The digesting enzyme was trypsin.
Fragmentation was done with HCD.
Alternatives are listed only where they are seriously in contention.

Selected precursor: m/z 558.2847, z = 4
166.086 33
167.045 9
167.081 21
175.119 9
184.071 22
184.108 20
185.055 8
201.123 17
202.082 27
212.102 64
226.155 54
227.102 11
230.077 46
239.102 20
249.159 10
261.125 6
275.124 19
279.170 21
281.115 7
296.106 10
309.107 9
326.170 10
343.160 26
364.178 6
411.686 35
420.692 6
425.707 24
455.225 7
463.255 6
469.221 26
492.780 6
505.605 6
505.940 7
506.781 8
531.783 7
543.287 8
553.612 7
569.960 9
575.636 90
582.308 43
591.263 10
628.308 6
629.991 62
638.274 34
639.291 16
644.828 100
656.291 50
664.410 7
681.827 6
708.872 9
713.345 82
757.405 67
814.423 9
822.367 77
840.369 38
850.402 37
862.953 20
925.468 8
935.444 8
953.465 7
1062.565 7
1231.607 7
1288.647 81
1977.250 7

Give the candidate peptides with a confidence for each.
- NDLYPNPKPEVLHMIYMR: 0.99

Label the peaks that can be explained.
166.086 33 ?
167.045 9 ?
167.081 21 ?
175.119 9 y1
184.071 22 ?
184.108 20 PN-CO internal
185.055 8 ?
201.123 17 ?
202.082 27 a2
212.102 64 PN internal
226.155 54 PK internal
227.102 11 PE internal
230.077 46 b2
239.102 20 ?
249.159 10 ?
261.125 6 YP internal
275.124 19 ?
279.170 21 ?
281.115 7 ?
296.106 10 ?
309.107 9 ?
326.170 10 PEV internal
343.160 26 b3
364.178 6 ?
411.686 35 ?
420.692 6 ?
425.707 24 y6++
455.225 7 ?
463.255 6 ?
469.221 26 y3
492.780 6 ?
505.605 6 ?
505.940 7 ?
506.781 8 ?
531.783 7 y8++
543.287 8 y13+++
553.612 7 ?
569.960 9 ?
575.636 90 y14+++
582.308 43 y4
591.263 10 ?
628.308 6 ?
629.991 62 y15+++
638.274 34 ?
639.291 16 ?
644.828 100 y10++
656.291 50 ?
664.410 7 ?
681.827 6 ?
708.872 9 y11++
713.345 82 y5
757.405 67 y12++
814.423 9 y13++
822.367 77 ?
840.369 38 ?
850.402 37 y6
862.953 20 y14++
925.468 8 ?
935.444 8 ?
953.465 7 ?
1062.565 7 y8
1231.607 7 ?
1288.647 81 y10
1977.250 7 ?